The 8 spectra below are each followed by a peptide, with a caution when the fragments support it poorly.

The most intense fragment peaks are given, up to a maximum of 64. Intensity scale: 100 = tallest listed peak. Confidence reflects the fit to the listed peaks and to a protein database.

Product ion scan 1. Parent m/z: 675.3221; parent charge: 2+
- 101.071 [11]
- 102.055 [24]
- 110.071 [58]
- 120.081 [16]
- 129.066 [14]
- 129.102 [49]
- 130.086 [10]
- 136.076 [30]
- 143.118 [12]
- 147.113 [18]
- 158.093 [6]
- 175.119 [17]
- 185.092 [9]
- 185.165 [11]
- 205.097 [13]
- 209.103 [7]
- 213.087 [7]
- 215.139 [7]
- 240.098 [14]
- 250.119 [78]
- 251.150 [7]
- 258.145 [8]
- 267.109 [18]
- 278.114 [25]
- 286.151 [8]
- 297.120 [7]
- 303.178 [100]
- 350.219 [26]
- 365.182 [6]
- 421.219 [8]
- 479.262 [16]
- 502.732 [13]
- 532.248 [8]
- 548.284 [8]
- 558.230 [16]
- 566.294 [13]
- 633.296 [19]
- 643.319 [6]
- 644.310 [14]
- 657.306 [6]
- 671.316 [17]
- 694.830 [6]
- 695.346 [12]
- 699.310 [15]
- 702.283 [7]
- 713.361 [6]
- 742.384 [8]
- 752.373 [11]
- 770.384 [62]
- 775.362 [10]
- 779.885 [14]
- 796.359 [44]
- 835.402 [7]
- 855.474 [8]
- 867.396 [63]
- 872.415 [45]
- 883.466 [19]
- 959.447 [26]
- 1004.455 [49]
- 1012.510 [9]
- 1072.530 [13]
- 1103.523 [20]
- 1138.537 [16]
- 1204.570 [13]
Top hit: [+42.0106]-TTVHAYTNDQR via the M+2 peak
ID confidence: 0.99
Competing matches: none in contention
Cleavages seen: 9 of 10
Observed mass: 1348.630 Da (M+2 peak)
Assigned peaks: 175.119: y(1) | 303.178: y(2) | 532.248: y(4) | 633.296: y(5) | 796.359: y(6) | 867.396: y(7) | 1004.455: y(8) | 502.732: y(8)^2 | 1103.523: y(9) | 1204.570: y(10) | 158.093: y(1)-17 | 286.151: y(2)-17 | 101.071: Q immonium | 110.071: H immonium | 136.076: Y immonium

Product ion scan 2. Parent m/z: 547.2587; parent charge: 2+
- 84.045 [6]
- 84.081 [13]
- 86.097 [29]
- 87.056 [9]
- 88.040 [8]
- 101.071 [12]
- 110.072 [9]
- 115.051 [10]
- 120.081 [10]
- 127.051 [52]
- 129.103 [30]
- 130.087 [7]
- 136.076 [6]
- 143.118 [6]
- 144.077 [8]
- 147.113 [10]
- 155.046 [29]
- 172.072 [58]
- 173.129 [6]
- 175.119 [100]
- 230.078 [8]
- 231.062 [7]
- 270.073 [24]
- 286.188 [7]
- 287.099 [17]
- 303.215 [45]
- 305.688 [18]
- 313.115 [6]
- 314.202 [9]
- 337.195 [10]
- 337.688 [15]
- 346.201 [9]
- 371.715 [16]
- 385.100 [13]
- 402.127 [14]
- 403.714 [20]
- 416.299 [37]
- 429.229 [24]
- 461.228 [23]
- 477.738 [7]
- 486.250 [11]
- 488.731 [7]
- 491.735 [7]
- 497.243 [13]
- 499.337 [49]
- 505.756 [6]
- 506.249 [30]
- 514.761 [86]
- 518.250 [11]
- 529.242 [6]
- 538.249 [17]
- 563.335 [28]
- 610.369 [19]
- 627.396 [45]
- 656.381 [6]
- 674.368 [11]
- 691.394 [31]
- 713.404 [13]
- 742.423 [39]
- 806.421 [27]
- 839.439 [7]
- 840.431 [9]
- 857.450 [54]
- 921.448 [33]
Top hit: GNDDQM[+15.9949]IKR via the M+1 peak
ID confidence: 0.99
Competing matches: none in contention
Cleavages seen: 8 of 8
Observed mass: 1092.503 Da (M+1 peak)
Assigned peaks: 175.119: y(1) | 303.215: y(2) | 416.299: y(3) | 563.335: y(4) | 691.394: y(5) | 346.201: y(5)^2 | 806.421: y(6) | 403.714: y(6)^2 | 921.448: y(7) | 461.228: y(7)^2 | 518.250: y(8)^2 | 172.072: b(2) | 287.099: b(3) | 402.127: b(4) | 286.188: y(2)-17 | 499.337: y(4)-64 | 627.396: y(5)-64 | 674.368: y(5)-17 | 314.202: y(5)-64^2 | 337.688: y(5)-17^2 | 742.423: y(6)-64 | 371.715: y(6)-64^2 | 857.450: y(7)-64 | 429.229: y(7)-64^2 | 486.250: y(8)-64^2 | 155.046: b(2)-17 | 270.073: b(3)-17 | 385.100: b(4)-17 | 144.077: a(2) | 514.761: p-64^2 | 538.249: p-17^2 | 230.078: int. ND | 231.062: int. DD | 84.045: Q-17 immonium | 84.081: K-17 immonium | 86.097: L/I immonium | 87.056: N immonium | 88.040: D immonium | 101.071: Q immonium

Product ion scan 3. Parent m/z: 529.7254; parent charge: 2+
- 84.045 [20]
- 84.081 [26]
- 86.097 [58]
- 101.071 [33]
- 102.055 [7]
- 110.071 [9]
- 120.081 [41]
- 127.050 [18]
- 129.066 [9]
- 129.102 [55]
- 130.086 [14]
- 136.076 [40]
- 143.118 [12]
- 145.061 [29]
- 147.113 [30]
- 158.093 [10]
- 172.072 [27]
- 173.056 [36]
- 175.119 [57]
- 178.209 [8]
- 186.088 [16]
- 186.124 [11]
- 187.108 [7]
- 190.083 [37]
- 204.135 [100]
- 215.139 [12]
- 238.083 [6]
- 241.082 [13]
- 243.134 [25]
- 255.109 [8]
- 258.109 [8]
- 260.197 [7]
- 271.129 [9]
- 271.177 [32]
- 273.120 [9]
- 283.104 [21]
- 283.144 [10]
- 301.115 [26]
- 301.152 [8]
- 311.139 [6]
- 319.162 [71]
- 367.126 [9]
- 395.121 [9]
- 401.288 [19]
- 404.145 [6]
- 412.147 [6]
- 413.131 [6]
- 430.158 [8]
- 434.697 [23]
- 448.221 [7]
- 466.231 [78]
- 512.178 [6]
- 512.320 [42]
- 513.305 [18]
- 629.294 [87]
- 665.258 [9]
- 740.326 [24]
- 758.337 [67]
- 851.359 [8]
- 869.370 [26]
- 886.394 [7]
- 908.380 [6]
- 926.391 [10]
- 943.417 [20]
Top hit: N[+0.9840]GQEYFDGK
ID confidence: 0.99
Competing matches: none in contention
Cleavages seen: 8 of 8
Observed mass: 1057.436 Da
Assigned peaks: 147.113: y(1) | 204.135: y(2) | 319.162: y(3) | 466.231: y(4) | 629.294: y(5) | 758.337: y(6) | 886.394: y(7) | 943.417: y(8) | 173.056: b(2) | 301.115: b(3) | 430.158: b(4) | 129.102: y(1)-18 | 130.086: y(1)-17 | 186.124: y(2)-18 | 187.108: y(2)-17 | 301.152: y(3)-18 | 448.221: y(4)-18 | 740.326: y(6)-18 | 869.370: y(7)-17 | 434.697: y(7)-18^2 | 926.391: y(8)-17 | 283.104: b(3)-18 | 412.147: b(4)-18 | 413.131: b(4)-17 | 145.061: a(2) | 273.120: a(3) | 158.093: int. GQ-28 | 186.088: int. GQ | 258.109: int. QE | 283.144: int. YF-28 | 311.139: int. YF | 84.045: E-18 immonium | 84.081: K-17 immonium | 101.071: Q immonium | 102.055: E immonium | 120.081: F immonium | 136.076: Y immonium

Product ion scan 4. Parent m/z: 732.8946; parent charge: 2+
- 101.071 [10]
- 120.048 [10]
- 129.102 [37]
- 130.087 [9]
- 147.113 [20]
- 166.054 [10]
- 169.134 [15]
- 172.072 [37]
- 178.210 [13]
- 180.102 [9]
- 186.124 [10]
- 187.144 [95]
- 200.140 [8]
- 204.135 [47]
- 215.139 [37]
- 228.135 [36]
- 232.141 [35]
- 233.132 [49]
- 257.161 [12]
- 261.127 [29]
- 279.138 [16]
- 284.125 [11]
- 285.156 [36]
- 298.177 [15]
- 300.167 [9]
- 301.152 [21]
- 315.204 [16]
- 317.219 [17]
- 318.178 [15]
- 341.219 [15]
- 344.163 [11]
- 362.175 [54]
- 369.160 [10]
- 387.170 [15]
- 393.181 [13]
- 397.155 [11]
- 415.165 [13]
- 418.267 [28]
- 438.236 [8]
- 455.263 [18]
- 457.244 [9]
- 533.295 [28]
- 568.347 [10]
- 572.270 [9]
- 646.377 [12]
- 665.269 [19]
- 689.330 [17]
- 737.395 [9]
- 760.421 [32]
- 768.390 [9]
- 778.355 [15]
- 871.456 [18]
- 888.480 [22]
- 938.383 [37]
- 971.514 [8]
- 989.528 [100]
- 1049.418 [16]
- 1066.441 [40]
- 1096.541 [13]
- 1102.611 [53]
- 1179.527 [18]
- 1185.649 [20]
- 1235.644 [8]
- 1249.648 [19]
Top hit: TLM[+15.9949]ITQNLDTIGK via the M+1 peak
ID confidence: 0.99
Competing matches: none in contention
Cleavages seen: 11 of 12
Observed mass: 1463.775 Da (M+1 peak)
Assigned peaks: 147.113: y(1) | 204.135: y(2) | 317.219: y(3) | 418.267: y(4) | 533.295: y(5) | 646.377: y(6) | 760.421: y(7) | 888.480: y(8) | 989.528: y(9) | 1102.611: y(10) | 1249.648: y(11) | 215.139: b(2) | 362.175: b(3) | 129.102: y(1)-18 | 130.087: y(1)-17 | 186.124: y(2)-18 | 871.456: y(8)-17 | 971.514: y(9)-18 | 1185.649: y(11)-64 | 298.177: b(3)-64 | 344.163: b(3)-18 | 457.244: b(4)-18 | 187.144: a(2) | 200.140: int. NL-28 | 228.135: int. NL | 233.132: int. LM[+15.9949]-28 | 261.127: int. LM[+15.9949] | 101.071: Q immonium

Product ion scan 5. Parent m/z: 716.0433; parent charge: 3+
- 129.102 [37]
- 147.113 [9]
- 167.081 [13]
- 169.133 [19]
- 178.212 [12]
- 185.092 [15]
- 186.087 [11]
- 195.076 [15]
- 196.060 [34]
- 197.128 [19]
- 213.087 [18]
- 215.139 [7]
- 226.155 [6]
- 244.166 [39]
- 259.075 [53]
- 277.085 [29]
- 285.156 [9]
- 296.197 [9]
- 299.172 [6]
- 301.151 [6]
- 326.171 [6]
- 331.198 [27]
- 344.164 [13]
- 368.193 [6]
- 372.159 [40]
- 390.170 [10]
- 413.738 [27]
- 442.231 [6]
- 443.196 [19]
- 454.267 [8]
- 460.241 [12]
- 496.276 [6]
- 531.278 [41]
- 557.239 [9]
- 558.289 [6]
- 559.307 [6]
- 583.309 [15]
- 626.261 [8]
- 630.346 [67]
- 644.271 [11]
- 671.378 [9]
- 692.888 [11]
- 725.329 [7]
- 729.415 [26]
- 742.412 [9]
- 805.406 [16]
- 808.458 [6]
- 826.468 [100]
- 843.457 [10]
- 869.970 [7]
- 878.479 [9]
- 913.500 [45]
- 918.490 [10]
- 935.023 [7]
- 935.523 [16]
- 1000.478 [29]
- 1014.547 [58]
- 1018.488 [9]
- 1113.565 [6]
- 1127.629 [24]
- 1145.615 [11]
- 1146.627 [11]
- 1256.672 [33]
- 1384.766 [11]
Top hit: EM[+15.9949]LANSVKELTSPVVAESPK via the M+1 peak
ID confidence: 0.99
Competing matches: none in contention
Cleavages seen: 15 of 19
Organism: Borreliella burgdorferi
Observed mass: 2145.108 Da (M+1 peak)
Assigned peaks: 147.113: y(1) | 244.166: y(2) | 331.198: y(3) | 460.241: y(4) | 531.278: y(5) | 630.346: y(6) | 729.415: y(7) | 826.468: y(8) | 413.738: y(8)^2 | 913.500: y(9) | 1014.547: y(10) | 1127.629: y(11) | 1256.672: y(12) | 1384.766: y(13) | 692.888: y(13)^2 | 878.479: y(17)^2 | 935.023: y(18)^2 | 277.085: b(2) | 390.170: b(3) | 1018.488: b(9) | 129.102: y(1)-18 | 226.155: y(2)-18 | 442.231: y(4)-18 | 808.458: y(8)-18 | 869.970: y(17)-17^2 | 213.087: b(2)-64 | 259.075: b(2)-18 | 326.171: b(3)-64 | 372.159: b(3)-18 | 443.196: b(4)-18 | 557.239: b(5)-18 | 644.271: b(6)-18 | 1000.478: b(9)-18 | 1113.565: b(10)-18 | 167.081: int. SP-18 | 169.133: int. PV-28 | 185.092: int. SP | 186.087: int. AN | 197.128: int. PV | 215.139: int. LT | 296.197: int. PVV | 299.172: int. LAN | 301.151: int. NSV | 496.276: int. PVVAE | 583.309: int. PVVAES | 935.523: y(18)^2 iso1

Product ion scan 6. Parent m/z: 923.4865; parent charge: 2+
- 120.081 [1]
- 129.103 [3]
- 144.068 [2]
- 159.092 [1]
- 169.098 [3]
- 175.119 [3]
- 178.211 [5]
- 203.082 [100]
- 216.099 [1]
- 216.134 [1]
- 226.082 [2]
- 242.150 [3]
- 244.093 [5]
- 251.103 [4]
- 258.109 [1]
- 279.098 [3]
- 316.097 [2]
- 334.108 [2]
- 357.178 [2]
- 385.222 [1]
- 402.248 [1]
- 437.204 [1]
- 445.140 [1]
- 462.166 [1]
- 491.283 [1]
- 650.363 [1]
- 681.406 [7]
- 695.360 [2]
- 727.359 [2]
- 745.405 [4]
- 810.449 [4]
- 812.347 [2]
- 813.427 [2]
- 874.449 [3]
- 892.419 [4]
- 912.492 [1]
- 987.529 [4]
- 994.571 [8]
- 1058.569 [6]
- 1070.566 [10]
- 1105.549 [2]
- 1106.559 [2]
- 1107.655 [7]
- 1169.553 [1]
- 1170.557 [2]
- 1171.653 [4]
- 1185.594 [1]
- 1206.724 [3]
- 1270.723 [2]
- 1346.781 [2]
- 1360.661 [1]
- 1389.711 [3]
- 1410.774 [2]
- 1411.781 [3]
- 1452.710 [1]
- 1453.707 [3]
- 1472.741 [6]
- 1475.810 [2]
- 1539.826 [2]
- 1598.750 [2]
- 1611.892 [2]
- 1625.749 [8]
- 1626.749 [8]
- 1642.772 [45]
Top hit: unassigned
Observed mass: 1844.958 Da

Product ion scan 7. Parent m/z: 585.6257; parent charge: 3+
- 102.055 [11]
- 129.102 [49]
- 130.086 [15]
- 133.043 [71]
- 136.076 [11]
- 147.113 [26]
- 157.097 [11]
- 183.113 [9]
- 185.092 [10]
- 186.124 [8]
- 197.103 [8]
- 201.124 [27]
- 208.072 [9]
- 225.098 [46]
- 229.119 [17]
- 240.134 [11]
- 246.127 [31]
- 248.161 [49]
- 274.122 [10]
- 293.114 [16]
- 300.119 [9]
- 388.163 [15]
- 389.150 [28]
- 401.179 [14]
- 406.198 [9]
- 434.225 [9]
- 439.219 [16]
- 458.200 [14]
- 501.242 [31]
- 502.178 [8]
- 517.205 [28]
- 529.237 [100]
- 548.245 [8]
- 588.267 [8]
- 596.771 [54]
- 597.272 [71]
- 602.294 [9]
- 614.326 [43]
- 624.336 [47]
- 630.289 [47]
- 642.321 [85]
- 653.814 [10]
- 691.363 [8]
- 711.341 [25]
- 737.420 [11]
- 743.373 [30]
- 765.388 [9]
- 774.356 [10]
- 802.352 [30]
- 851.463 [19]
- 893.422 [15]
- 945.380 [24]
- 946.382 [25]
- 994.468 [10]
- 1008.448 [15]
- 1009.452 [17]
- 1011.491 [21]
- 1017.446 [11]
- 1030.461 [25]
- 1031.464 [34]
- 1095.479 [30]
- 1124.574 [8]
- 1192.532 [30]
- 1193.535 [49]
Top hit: SHYELLC[+57.0215]NIGKYEK via the M+1 peak
ID confidence: 0.99
Competing matches: none in contention
Cleavages seen: 10 of 13
Observed mass: 1753.855 Da (M+1 peak)
Assigned peaks: 147.113: y(1) | 439.219: y(3) | 624.336: y(5) | 737.420: y(6) | 851.463: y(7) | 1011.491: y(8) | 1124.574: y(9) | 765.388: y(12)^2 | 225.098: b(2) | 388.163: b(3) | 517.205: b(4) | 630.289: b(5) | 743.373: b(6) | 1017.446: b(8) | 129.102: y(1)-18 | 130.086: y(1)-17 | 994.468: y(8)-17 | 197.103: a(2) | 602.294: a(5) | 406.198: int. YEL | 501.242: int. LLC[+57.0215]N | 102.055: E immonium | 133.043: C(cam) immonium | 136.076: Y immonium

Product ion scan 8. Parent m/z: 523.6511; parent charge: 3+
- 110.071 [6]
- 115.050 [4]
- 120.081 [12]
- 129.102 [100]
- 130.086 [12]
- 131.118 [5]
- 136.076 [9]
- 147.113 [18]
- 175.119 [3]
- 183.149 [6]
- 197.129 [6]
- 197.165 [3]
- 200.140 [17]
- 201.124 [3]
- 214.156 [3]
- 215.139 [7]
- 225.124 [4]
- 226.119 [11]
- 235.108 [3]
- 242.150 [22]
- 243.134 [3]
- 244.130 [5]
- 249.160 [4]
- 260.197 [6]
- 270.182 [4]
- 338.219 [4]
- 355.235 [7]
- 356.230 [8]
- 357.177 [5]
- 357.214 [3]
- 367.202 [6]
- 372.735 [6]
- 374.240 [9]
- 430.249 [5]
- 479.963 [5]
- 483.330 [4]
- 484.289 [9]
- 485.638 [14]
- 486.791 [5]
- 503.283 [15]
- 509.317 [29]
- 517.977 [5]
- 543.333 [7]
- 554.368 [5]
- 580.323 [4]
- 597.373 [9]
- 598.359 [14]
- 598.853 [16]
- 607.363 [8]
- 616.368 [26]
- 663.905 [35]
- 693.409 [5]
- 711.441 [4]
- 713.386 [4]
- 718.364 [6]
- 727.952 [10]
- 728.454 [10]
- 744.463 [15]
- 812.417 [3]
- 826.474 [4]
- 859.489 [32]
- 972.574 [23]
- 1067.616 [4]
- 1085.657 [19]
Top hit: [+42.0106]-AKLQILDKLENLK via the M+1 peak
ID confidence: 0.90
Competing matches: none in contention
Cleavages seen: 12 of 12
Observed mass: 1567.931 Da (M+1 peak)
Assigned peaks: 147.113: y(1) | 260.197: y(2) | 374.240: y(3) | 503.283: y(4) | 616.368: y(5) | 744.463: y(6) | 372.735: y(6)^2 | 859.489: y(7) | 430.249: y(7)^2 | 972.574: y(8) | 486.791: y(8)^2 | 1085.657: y(9) | 543.333: y(9)^2 | 607.363: y(10)^2 | 663.905: y(11)^2 | 727.952: y(12)^2 | 485.638: y(12)^3 | 242.150: b(2) | 355.235: b(3) | 129.102: y(1)-18 | 130.086: y(1)-17 | 356.230: y(3)-18 | 357.214: y(3)-17 | 598.359: y(5)-18 | 598.853: y(10)-17^2 | 225.124: b(2)-17 | 214.156: a(2) | 215.139: int. LE-28 | 243.134: int. LE | 244.130: int. DK | 357.177: int. LEN | 483.330: int. KLQI | 728.454: y(12)^2 iso1

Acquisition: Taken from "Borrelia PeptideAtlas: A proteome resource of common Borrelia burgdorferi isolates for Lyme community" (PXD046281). The sample was prepared from Borreliella burgdorferi. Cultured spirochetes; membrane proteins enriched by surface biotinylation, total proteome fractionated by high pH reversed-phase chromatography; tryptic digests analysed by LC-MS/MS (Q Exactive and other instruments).